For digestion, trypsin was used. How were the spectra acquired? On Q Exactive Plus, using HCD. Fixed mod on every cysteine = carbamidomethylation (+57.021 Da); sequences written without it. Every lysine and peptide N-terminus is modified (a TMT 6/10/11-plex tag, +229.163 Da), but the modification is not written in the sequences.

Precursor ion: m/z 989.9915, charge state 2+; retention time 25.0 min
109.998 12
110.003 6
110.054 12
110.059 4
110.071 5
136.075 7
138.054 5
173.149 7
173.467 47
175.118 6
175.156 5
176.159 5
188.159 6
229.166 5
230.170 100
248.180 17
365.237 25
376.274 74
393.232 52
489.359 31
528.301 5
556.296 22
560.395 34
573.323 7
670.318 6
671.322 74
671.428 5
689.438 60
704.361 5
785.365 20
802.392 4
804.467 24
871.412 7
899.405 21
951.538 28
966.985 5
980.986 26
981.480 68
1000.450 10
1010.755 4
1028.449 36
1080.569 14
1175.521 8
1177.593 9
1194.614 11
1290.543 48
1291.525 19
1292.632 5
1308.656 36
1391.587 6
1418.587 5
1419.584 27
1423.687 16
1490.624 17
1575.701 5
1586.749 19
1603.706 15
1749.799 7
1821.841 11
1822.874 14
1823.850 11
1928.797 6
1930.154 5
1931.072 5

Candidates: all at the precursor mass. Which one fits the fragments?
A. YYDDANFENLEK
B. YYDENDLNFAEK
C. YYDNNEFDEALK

The answer is YYDNNEFDEALK, option C. b and y ions that find a matching peak: 8 for A, 8 for B and 22 for C.

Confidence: confident
Interpreted peaks: 136.075 -> imm Y; 230.170 -> cleaved tag; 365.237 -> a(1); 376.274 -> y(1); 393.232 -> b(1); 489.359 -> y(2); 528.301 -> a(2); 556.296 -> b(2); 560.395 -> y(3); 671.322 -> b(3); 671.428 -> y(4)-H2O; 689.438 -> y(4); 785.365 -> b(4); 804.467 -> y(5); 871.412 -> a(5); 899.405 -> b(5); 951.538 -> y(6); 980.986 -> precursor-H2O^2; 981.480 -> precursor-NH3^2; 1000.450 -> a(6); 1028.449 -> b(6); 1080.569 -> y(7); 1175.521 -> b(7); 1177.593 -> y(8)-NH3; 1194.614 -> y(8); 1290.543 -> b(8); 1308.656 -> y(9); 1391.587 -> a(9); 1419.584 -> b(9); 1423.687 -> y(10); 1490.624 -> b(10); 1586.749 -> y(11); 1603.706 -> b(11)